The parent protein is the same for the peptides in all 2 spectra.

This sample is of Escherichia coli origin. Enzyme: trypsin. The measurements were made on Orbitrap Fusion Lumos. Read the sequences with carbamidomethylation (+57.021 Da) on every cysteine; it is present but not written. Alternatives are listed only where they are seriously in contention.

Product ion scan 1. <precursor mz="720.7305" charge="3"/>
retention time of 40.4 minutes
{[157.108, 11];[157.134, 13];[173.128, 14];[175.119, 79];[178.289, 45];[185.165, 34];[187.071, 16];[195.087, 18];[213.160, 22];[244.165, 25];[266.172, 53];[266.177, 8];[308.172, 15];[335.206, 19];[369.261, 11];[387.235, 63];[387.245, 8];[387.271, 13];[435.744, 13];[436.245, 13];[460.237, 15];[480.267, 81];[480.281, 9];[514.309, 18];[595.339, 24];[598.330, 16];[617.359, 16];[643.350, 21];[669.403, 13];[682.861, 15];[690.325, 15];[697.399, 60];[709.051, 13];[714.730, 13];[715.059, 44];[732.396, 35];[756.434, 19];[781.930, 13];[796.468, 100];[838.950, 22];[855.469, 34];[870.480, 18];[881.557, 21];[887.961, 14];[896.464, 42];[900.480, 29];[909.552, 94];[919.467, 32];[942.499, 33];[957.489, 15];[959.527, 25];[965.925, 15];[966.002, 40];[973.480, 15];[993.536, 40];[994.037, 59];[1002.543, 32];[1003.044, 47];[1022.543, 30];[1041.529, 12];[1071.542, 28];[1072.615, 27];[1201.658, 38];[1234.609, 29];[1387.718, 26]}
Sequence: VLRDNVVIYEGELESLRR
Confidence: very strong
Other possibilities: none in contention
Peak annotations: 175.119 = y1, 266.172 = y4²⁺, 387.235 = y6²⁺, 959.527 = y8, 480.267 = y8²⁺, 682.861 = y11²⁺, 732.396 = y12²⁺, 781.930 = y13²⁺, 838.950 = y14²⁺, 896.464 = y15²⁺, 213.160 = b2, 369.261 = b3, 598.330 = b5, 697.399 = b6, 796.468 = b7, 909.552 = b8, 1072.615 = b9, 1201.658 = b10, 1387.718 = b12, 993.536 = b17²⁺, 157.108 = y1-H2O, 514.309 = y4-NH3, 643.350 = y5-NH3, 756.434 = y6-NH3, 942.499 = y8-NH3, 1071.542 = y9-NH3, 1234.609 = y10-NH3, 966.002 = y16-NH3²⁺, 1022.543 = y17-NH3²⁺, 185.165 = a2, 669.403 = a6, 881.557 = a8, 714.730 = parent-H2O³⁺, 715.059 = parent-NH3³⁺, 187.071 = EG internal, 994.037 = b17²⁺ 13C

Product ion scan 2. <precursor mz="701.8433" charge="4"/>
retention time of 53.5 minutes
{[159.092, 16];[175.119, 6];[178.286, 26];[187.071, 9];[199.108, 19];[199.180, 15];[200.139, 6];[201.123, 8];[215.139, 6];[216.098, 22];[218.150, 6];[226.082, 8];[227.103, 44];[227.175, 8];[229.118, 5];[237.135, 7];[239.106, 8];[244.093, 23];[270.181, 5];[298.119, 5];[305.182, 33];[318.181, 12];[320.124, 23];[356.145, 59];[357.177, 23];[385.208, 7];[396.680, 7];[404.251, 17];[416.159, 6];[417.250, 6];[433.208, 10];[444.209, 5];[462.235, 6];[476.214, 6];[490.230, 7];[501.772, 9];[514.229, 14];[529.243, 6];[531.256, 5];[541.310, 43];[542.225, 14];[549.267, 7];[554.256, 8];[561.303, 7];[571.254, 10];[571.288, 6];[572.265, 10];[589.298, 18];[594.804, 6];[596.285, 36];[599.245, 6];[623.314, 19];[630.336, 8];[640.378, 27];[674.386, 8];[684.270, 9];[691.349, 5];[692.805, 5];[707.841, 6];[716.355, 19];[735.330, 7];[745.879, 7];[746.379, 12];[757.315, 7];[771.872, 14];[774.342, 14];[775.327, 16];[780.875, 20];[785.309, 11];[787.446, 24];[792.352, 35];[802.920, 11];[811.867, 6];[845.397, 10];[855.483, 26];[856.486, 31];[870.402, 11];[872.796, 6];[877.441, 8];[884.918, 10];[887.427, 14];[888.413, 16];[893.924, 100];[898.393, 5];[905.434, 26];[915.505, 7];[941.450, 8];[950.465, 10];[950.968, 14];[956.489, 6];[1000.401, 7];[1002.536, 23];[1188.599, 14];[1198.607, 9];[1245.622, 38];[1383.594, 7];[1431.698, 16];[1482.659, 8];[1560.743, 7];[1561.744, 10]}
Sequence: NELSQYGILPEEWGGESQFVHVSAK
Confidence: very strong
Other possibilities: none in contention
Peak annotations: 218.150 = y2, 305.182 = y3, 404.251 = y4, 541.310 = y5, 640.378 = y6, 787.446 = y7, 915.505 = y8, 1002.536 = y9, 501.772 = y9²⁺, 1188.599 = y11, 594.804 = y11²⁺, 1245.622 = y12, 623.314 = y12²⁺, 1431.698 = y13, 716.355 = y13²⁺, 1560.743 = y14, 780.875 = y14²⁺, 845.397 = y15²⁺, 893.924 = y16²⁺, 596.285 = y16³⁺, 950.465 = y17²⁺, 244.093 = b2, 357.177 = b3, 444.209 = b4, 572.265 = b5, 735.330 = b6, 792.352 = b7, 905.434 = b8, 200.139 = y2-H2O, 201.123 = y2-NH3, 707.841 = y13-NH3²⁺, 771.872 = y14-H2O²⁺, 884.918 = y16-H2O²⁺, 226.082 = b2-H2O, 554.256 = b5-H2O, 774.342 = b7-H2O, 775.327 = b7-NH3, 887.427 = b8-H2O, 888.413 = b8-NH3, 216.098 = a2, 877.441 = a8, 187.071 = GE internal, 199.108 = PE-CO internal, 199.180 = IL-CO internal, 227.103 = PE internal, 227.175 = IL internal, 237.135 = VH internal, 356.145 = PEE internal, 462.235 = QYGI internal, 542.225 = PEEW internal, 599.245 = PEEWG internal, 159.092 = imm. W, 950.968 = y17²⁺ 13C, 1561.744 = y14 13C

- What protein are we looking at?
  Translation initiation factor IF-2 (infB, P0A706).

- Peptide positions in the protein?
  NELSQYGILPEEWGGESQFVHVSAK (512-536), VLRDNVVIYEGELESLRR (830-847).

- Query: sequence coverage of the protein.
  5%, that is 43 of 890 residues.